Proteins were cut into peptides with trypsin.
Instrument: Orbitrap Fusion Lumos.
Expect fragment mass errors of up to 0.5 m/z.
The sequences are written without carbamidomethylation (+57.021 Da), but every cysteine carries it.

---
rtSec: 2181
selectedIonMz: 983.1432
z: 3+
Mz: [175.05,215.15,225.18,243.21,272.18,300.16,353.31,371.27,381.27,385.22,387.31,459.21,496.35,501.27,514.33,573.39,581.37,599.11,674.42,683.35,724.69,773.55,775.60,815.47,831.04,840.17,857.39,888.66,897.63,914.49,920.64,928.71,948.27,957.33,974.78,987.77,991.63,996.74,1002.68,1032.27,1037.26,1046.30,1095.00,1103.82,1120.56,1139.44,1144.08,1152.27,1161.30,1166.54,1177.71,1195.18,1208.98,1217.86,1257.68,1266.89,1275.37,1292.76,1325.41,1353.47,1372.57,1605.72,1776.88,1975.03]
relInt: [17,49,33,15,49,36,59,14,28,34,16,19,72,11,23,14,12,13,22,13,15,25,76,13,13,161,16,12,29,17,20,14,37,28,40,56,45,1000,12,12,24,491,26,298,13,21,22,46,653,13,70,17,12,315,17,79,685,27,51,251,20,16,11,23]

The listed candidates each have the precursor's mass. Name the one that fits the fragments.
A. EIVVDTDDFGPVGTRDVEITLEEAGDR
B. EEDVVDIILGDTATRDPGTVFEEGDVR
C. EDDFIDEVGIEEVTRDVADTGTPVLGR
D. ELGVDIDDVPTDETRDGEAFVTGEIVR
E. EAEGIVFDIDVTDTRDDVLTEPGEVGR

Chosen: D (ELGVDIDDVPTDETRDGEAFVTGEIVR). b and y ions matched: 6 for A, 2 for B, 1 for C, 28 for D and 9 for E.

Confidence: very high, 99%
Annotated peaks: y18^2+ = 996.74, y23^2+ = 1275.37, y21^2+ = 1161.30, y19^2+ = 1046.30, y22^2+ = 1217.86, y20^2+ = 1103.82, y25^2+ = 1353.47, y15^2+ = 840.17, y14^2+ = 775.60, y11 = 1177.71, y18-H2O^2+ = 987.77, a2 = 215.15, a3 = 272.18, y21-H2O^2+ = 1152.27, y9 = 991.63, y17^2+ = 948.27, b3 = 300.16, b2-H2O = 225.18, y16^2+ = 897.63, b4-H2O = 381.27, y12 = 1292.76, y7 = 773.55, y19-H2O^2+ = 1037.26, y18-NH3 = 1975.03, b5 = 514.33, y6 = 674.42, y8 = 920.64, b2 = 243.21